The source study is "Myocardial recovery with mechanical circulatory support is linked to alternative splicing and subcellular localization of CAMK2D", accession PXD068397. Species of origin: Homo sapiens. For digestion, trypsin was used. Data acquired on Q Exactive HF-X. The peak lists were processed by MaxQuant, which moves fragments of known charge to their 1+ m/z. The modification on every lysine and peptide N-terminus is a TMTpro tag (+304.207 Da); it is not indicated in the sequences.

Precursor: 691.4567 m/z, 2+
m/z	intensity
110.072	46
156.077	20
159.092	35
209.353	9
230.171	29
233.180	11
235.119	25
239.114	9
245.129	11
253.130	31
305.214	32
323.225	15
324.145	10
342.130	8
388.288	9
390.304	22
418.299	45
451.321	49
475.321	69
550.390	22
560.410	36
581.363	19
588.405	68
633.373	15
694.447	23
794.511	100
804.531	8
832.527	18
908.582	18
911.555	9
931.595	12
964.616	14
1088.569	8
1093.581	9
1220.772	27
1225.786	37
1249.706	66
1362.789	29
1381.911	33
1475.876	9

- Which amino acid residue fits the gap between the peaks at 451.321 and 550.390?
  Spacing 99.069 -> valine (V), residue mass 99.068.

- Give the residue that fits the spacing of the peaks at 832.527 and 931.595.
  Observed 99.068, residue mass 99.068, matched to valine (V).

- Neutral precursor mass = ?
  Evaluating 2 × (m/z − 1.00728) gives 1380.899 Da.

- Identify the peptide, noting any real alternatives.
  {"LGLPFVK": "firm"}

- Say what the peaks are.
  y4 (794.511); b2 (475.321); b3 (588.405); y1 (451.321); b1 (418.299); a3 (560.410); parent (1381.911); intact tag (305.214); a1 (390.304); y2 (550.390); b5 (832.527); y6 (964.616); b6 (931.595); internal-PF (245.129); a5 (804.531)

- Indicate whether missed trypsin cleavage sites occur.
  It has none.

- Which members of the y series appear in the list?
  y1, y2, y4 and y6.

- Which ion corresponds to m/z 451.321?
  m/z 451.321 is identified as y1, representing the last residue (K), charge 1+.

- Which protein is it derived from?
  Probable proline--tRNA ligase, mitochondrial (PARS2, Q7L3T8), residues 237 to 243.